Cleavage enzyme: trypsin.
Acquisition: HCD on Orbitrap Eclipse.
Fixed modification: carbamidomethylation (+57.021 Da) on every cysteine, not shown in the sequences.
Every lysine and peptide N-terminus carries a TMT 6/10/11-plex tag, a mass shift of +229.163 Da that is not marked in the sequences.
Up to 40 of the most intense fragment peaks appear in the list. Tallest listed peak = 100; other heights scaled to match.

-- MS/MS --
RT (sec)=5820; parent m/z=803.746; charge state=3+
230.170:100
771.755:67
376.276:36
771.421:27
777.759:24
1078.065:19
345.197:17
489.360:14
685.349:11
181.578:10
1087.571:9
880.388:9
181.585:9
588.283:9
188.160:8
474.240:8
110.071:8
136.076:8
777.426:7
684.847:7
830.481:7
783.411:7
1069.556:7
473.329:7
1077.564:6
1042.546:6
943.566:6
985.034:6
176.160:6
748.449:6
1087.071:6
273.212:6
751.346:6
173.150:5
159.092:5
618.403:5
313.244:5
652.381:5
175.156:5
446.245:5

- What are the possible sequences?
    DENYEMKIT(ph)EELK (prob. 99%)

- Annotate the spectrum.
  376.276 is y1; 489.360 is y2; 618.403 is y3; 345.197 is b1; 474.240 is b2; 588.283 is b3; 751.346 is b4; 880.388 is b5; 684.847 is b7²⁺; 830.481 is y5-H3PO4; 943.566 is y6-H3PO4; 446.245 is a2; 136.076 is Y immonium; 230.170 is whole tag; 685.349 is b7²⁺ isotope